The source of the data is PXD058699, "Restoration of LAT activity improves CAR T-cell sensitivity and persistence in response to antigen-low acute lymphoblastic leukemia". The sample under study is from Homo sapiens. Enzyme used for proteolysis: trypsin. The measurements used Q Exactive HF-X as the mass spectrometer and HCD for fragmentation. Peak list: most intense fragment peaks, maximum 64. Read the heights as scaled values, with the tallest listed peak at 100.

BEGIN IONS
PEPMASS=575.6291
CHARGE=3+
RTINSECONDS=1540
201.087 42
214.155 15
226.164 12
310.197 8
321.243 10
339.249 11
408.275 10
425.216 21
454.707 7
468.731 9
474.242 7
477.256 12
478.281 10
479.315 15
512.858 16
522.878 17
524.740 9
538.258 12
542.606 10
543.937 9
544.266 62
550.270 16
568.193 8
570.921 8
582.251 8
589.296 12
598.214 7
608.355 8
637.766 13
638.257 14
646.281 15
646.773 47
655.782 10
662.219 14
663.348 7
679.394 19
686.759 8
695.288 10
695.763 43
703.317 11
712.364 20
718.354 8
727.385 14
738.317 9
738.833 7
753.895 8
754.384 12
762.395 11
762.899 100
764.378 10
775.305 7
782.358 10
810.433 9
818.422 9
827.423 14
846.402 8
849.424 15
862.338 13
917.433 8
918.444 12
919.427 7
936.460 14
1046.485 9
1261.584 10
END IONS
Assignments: b2 = 201.09, y3 = 321.24, y4 = 408.28, y5 = 479.32, y6 = 608.36, y7 = 679.39, y13^2+ = 727.39, y14-H2O^2+ = 753.90, y14-NH3^2+ = 754.38, y14^2+ = 762.90, y15-H2O^2+ = 818.42, y15^2+ = 827.42, b9 = 1046.49
Peptide call: AEAER[Label:13C(6)]PEEQAEASGLK[Label:2H(4)] - 99%
Molecular formula: C64[13C]6H111[2H]4N21O29 | Precursor error: +1.9 ppm | Matched intensity: 29% | Protein's organism: Homo sapiens | Precursor neutral mass: 1723.865 Da